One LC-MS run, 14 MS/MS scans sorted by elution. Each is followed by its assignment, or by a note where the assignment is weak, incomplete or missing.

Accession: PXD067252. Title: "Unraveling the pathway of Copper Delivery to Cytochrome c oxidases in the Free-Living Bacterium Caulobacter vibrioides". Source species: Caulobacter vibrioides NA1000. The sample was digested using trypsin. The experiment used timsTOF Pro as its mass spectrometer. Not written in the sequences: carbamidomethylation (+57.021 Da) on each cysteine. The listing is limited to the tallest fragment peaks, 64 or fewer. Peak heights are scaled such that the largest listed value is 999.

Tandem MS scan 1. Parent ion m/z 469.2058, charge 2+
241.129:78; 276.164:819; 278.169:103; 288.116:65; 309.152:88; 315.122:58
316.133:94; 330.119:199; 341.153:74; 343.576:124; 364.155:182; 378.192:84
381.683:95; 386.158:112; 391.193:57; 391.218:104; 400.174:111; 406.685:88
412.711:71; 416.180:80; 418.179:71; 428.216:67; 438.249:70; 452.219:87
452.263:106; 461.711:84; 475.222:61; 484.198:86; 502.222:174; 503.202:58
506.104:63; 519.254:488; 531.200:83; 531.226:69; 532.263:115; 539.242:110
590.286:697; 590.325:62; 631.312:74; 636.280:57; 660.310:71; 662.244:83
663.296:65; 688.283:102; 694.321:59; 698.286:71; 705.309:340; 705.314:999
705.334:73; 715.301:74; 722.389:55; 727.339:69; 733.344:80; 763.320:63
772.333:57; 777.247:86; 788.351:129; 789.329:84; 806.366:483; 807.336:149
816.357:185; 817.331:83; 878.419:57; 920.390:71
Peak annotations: 276.164 y2 +TR, 391.193 y3 +D, 519.254 y4 +Q, 590.286 y5 +A, 705.314 y6 +D, 806.366 y7 +T, 662.244 b6, 502.222 y4-NH3, 688.283 y6-NH3, 788.351 y7-H2O, 789.329 y7-NH3, 288.116 internal-TDA, 416.180 internal-TDAQ
Proposed sequence: MTDAQDTR, confident

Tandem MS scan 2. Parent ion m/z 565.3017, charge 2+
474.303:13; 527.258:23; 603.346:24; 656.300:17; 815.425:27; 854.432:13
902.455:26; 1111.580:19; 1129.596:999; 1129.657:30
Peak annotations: 474.303 y4, 603.346 y5 +E, 815.425 y7 +PD, 902.455 y8 +S, 527.258 b5, 656.300 b6 +E, 854.432 b8 +VV, 1129.596 precursor
Proposed sequence: ARSPDEVVTR, fairly confident

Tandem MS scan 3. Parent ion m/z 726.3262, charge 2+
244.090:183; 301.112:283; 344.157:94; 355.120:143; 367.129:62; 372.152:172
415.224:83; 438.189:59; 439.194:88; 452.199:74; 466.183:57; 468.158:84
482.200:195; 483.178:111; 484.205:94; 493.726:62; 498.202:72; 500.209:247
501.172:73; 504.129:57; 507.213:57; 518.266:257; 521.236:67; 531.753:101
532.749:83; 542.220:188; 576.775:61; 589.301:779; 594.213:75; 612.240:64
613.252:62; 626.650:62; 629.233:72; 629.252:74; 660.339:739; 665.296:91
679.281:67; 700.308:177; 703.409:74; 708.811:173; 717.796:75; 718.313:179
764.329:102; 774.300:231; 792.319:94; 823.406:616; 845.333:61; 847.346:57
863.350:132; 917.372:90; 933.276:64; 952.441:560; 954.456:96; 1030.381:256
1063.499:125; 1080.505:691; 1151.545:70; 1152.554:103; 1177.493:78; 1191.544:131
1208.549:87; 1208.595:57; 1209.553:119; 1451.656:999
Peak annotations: 518.266 y4, 589.301 y5 +A, 660.339 y6 +A, 823.406 y7 +Y, 952.441 y8 +E, 1080.505 y9 +Q, 1151.545 y10 +A, 1208.549 y11 +G, 244.090 b2 +DQ, 301.112 b3 +G, 372.152 b4 +A, 500.209 b5 +Q, 629.252 b6 +E, 792.319 b7 +Y, 863.350 b8 +A, 1063.499 y9-NH3, 531.753 y9-H2O++, 1191.544 y11-NH3, 355.120 b4-NH3, 482.200 b5-H2O, 483.178 b5-NH3, 774.300 b7-H2O, 845.333 b8-H2O, 917.372 b9-NH3, 344.157 a4, 1209.553 y11 iso1
Proposed sequence: DQGAQEYAANQTR, confident

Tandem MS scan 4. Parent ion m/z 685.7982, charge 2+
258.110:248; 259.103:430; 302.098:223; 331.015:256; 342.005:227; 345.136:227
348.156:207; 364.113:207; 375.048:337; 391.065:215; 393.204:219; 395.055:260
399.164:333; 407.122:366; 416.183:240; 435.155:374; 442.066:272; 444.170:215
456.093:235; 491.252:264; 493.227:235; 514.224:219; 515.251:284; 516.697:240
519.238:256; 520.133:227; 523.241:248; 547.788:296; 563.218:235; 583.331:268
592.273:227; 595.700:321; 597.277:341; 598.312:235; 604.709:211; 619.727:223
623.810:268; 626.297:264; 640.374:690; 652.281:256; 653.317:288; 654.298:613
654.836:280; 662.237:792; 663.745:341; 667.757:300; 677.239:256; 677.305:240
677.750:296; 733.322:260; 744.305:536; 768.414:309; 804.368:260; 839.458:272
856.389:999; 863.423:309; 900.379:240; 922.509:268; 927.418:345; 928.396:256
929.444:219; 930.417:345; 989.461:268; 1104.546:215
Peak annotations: 856.389 y6, 927.418 y7 +A, 302.098 b3 +GED, 444.170 b5 +AA, 863.423 y7-CH4SO
Proposed sequence: GEDAAAIM[+15.9949]EEYR, fairly confident

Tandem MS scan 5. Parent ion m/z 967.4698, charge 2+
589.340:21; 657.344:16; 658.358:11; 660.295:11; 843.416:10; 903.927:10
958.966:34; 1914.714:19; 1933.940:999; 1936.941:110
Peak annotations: 657.344 y5, 843.416 y7 +GE, 589.340 b5, 658.358 b6-H2O, 958.966 precursor-NH3++, 1933.940 precursor
Proposed sequence: KFAELSNETAGEHFTPR, tentative

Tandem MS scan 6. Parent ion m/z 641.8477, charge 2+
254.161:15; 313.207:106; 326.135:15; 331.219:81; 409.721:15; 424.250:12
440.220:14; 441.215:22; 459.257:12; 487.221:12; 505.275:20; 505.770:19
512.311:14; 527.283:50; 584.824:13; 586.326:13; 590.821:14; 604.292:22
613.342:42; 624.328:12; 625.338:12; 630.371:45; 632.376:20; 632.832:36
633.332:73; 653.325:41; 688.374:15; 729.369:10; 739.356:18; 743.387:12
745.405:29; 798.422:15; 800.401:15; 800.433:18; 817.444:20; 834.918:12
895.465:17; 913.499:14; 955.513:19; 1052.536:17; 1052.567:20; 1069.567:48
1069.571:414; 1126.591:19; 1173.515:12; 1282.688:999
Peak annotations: 331.219 y2 +RR, 630.371 y5 +LAD, 745.405 y6 +D, 1069.571 y10, 584.824 y11++ +V, 653.325 b7, 313.207 y2-H2O, 613.342 y5-NH3, 798.422 y7-H2O, 1052.536 y10-NH3, 632.832 precursor-H2O++, 633.332 precursor-NH3++, 1282.688 precursor
Proposed sequence: NVPGVADLADRR, fairly confident

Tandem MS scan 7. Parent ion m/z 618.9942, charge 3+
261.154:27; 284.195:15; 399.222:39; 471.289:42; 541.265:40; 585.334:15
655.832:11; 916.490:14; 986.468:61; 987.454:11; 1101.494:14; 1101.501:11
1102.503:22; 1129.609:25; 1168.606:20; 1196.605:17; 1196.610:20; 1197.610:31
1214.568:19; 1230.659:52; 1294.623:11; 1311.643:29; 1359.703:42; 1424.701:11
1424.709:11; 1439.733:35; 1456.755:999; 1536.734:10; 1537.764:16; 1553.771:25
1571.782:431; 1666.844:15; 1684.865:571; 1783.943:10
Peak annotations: 261.154 y2 +NK, 471.289 y4 +PL, 585.334 y5 +N, 916.490 y8 +PAY, 1129.609 y10 +GR, 1230.659 y11 +T, 1359.703 y12 +E, 1456.755 y13 +P, 1571.782 y14 +D, 1684.865 y15 +I, 1783.943 y16 +V, 284.195 b3 +AVI, 399.222 b4 +D, 1439.733 y13-NH3, 1553.771 y14-H2O, 1666.844 y15-H2O
Proposed sequence: AVIDPETGRPAYNPLNK, confident

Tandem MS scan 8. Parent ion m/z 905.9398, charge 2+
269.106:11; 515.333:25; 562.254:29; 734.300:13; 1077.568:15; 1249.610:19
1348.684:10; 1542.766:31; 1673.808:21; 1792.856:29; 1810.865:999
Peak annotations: 515.333 y4, 1077.568 y10, 1249.610 y12 +GD, 1348.684 y13 +V, 1542.766 y15 +GH, 1673.808 y16 +M, 269.106 b2 +HM, 562.254 b5 +GHV, 734.300 b7 +GD, 1810.865 precursor
Proposed sequence: HMGHVGDAFTGADLVQR, fairly confident

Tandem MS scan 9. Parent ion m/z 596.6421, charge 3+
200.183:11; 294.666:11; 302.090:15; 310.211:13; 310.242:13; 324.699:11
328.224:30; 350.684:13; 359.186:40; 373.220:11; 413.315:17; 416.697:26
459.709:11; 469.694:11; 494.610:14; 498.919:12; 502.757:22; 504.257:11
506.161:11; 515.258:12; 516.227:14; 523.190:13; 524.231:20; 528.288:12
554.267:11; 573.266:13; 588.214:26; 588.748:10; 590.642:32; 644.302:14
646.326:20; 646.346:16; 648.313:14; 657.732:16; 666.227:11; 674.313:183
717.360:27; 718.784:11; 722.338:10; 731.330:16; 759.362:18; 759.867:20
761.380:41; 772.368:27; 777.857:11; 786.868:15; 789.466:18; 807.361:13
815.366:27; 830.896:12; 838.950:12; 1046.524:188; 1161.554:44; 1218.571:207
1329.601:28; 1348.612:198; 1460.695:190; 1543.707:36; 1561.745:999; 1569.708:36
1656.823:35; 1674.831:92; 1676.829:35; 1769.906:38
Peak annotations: 294.666 y4++, 717.360 y5 +E, 359.186 y5++, 416.697 y6++ +D, 1046.524 y8 +LT, 1161.554 y9 +D, 1218.571 y10 +G, 674.313 y11++ +E, 1460.695 y12 +L, 1561.745 y13 +T, 1674.831 y14 +I, 328.224 b3 +IIT, 815.366 y6-NH3, 515.258 y8-NH3++, 1329.601 y11-H2O, 722.338 y12-NH3++, 772.368 y13-H2O++, 1656.823 y14-H2O, 310.211 b3-H2O, 590.642 precursor-H2O+++
Proposed sequence: IITLEGDLTDEQRER, confident

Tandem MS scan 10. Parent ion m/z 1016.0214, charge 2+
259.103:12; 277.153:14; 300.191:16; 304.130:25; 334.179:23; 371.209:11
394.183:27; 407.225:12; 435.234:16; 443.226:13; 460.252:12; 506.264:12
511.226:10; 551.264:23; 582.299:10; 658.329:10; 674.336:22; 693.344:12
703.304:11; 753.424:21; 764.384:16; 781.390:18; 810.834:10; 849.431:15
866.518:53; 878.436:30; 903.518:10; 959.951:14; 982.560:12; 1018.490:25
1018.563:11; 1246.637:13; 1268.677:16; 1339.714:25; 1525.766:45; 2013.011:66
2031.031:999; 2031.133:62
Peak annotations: 753.424 y6, 866.518 y7 +L, 1268.677 y11, 1339.714 y12 +A, 1525.766 y13 +W, 849.431 y15++ +TA, 277.153 b2 +IY, 334.179 b3 +G, 506.264 b5 +TA, 674.336 b6-H2O, 2031.031 precursor
Proposed sequence: IYGTAWASEADLEAHLKR, fairly confident

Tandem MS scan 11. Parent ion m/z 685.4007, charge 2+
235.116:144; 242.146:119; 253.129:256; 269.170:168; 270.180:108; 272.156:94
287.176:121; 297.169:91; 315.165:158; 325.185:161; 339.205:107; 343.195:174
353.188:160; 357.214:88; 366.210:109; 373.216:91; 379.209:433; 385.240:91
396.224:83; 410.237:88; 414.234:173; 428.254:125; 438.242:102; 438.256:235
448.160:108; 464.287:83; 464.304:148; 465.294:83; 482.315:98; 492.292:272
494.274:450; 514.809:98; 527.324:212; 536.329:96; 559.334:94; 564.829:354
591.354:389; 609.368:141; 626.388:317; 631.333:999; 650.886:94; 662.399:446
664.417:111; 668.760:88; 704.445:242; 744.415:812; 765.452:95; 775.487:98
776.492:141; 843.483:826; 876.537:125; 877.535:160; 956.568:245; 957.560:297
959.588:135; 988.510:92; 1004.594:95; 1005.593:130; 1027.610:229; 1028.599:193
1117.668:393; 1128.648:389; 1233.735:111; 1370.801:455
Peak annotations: 253.129 y2 +PH, 366.210 y3 +L, 494.274 y5 +GA, 631.333 y6 +H, 744.415 y7 +L, 843.483 y8 +V, 956.568 y9 +L, 1027.610 y10 +A, 1128.648 y11 +T, 564.829 y11++, 242.146 b3 +AAV, 343.195 b4 +T, 414.234 b5 +A, 527.324 b6 +L, 626.388 b7 +V, 876.537 b9 +LH, 1004.594 b11 +GA, 1117.668 b12 +L, 559.334 b12++, 325.185 b4-H2O, 396.224 b5-H2O, 339.205 internal-GALP, 379.209 internal-LHGA
Proposed sequence: AAVTALVLHGALPH, confident

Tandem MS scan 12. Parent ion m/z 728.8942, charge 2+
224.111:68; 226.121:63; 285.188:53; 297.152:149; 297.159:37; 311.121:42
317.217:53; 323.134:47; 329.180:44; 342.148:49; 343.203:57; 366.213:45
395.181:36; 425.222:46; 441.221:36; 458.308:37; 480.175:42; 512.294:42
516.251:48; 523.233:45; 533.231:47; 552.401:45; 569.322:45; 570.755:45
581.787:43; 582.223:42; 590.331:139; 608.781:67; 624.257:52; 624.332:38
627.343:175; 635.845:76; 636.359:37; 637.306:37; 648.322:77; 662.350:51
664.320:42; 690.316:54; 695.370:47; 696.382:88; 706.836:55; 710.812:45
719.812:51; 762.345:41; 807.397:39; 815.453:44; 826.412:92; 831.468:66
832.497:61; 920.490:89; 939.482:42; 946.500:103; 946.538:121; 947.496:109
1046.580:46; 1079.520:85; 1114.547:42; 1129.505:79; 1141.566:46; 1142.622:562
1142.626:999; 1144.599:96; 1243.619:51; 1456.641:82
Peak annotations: 317.217 y3 +LGK, 590.331 y6 +AAM, 831.468 y8 +QL, 946.500 y9 +D, 1142.622 y11 +PV, 635.845 y12++ +Q, 297.159 b3-H2O, 624.332 internal-PVDQLA, 947.496 y9 iso1
Proposed sequence: VSQPVDQLAAMLGK, fairly confident

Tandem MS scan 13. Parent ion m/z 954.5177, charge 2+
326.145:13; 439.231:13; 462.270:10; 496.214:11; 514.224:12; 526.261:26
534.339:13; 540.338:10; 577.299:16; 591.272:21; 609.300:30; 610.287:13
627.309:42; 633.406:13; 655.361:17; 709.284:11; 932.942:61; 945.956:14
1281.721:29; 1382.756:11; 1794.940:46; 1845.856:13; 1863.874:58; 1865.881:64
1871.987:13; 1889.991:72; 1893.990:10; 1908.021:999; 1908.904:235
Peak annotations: 534.339 y4, 633.406 y5 +V, 1281.721 y11, 1382.756 y12 +T, 1794.940 y16, 439.231 b4, 526.261 b5 +S, 627.309 b6 +T, 609.300 b6-H2O, 610.287 b6-NH3, 1908.021 precursor
Proposed sequence: LPNNSTPYSSTIVFLVR, fairly confident

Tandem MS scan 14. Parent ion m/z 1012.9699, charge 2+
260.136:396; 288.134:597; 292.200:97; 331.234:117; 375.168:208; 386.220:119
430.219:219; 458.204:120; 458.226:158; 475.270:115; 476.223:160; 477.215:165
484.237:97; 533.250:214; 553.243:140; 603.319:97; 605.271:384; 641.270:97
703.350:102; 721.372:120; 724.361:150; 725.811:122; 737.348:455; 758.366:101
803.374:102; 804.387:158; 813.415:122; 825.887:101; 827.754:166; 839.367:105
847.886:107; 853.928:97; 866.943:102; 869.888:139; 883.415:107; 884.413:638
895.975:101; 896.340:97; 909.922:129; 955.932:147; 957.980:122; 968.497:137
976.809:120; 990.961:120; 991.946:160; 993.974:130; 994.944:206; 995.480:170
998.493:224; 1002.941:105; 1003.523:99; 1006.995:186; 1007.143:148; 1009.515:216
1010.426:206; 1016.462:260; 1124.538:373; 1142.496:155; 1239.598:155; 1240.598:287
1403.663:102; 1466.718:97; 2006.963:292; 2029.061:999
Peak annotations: 533.250 y4, 737.348 y6 +GF, 884.413 y7 +F, 1239.598 y10 +NQI, 825.887 y13++ +TFY, 288.134 b2 +TW, 375.168 b3 +S, 476.223 b4 +T, 458.204 b4-H2O, 605.271 b5-H2O, 1010.426 b8-H2O, 260.136 a2, 553.243 internal-FYNQ
Proposed sequence: TWSTFYNQIFGFEEQK, fairly confident